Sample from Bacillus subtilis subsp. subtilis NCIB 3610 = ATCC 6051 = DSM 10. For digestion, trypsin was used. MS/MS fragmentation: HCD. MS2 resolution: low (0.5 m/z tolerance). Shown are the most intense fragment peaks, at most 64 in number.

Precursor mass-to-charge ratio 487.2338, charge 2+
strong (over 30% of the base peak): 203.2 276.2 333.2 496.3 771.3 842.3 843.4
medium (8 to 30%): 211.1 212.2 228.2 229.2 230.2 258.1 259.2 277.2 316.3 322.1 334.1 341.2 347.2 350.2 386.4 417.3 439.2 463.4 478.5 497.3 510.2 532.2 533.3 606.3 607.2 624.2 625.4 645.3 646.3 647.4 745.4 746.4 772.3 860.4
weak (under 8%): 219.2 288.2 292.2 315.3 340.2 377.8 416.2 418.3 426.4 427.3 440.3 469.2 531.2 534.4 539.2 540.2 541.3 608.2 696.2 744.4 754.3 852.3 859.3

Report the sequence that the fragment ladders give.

The precursor has m/z 487.2338 and charge 2+, which gives a neutral mass of 972.453 Da.

y series, read from the C-terminus, beginning at water plus a proton (19.018):
y2 333.2: +314.2 = a gap that may be K/Q + W (this step gives no order)
y3 496.3: +163.1 = Y
y5 771.3: +275.0 = a gap that may be C(+57.02) + D, or F + K/Q, or K/Q + M(+15.99) (this step gives no order)
y6 842.3: +71.0 = A
From the final y ion to the whole peptide (MH+): 131.2 = M

b series read N-terminus first; origin at a proton (1.007):
b2 203.2: +202.2 = a gap that may be A + M, or D + S, or T + T (this step gives no order)
b3 350.2: +147.0 = F

Joining the ladders at b 350.2 and y 496.3: 128.0 = K/Q

From these steps alone: MAF(K/Q)Y[314.2].

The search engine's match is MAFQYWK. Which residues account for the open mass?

314.2 = WK (calculated 314.174)
Its calculated mass is 972.453 Da, and the precursor gives 972.453.

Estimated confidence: almost certain, 99%
Assignments: 203.2 = b2, 315.3 = y2-H2O, 322.1 = a3, 333.2 = y2, 350.2 = b3, 386.4 = y5++, 478.5 = precursor-H2O++, 496.3 = y3, 497.3 = y3 isotope, 624.2 = y4 or b5-NH3, 754.3 = y5-NH3, 771.3 = y5, 772.3 = y5 isotope, 842.3 = y6, 843.4 = y6 isotope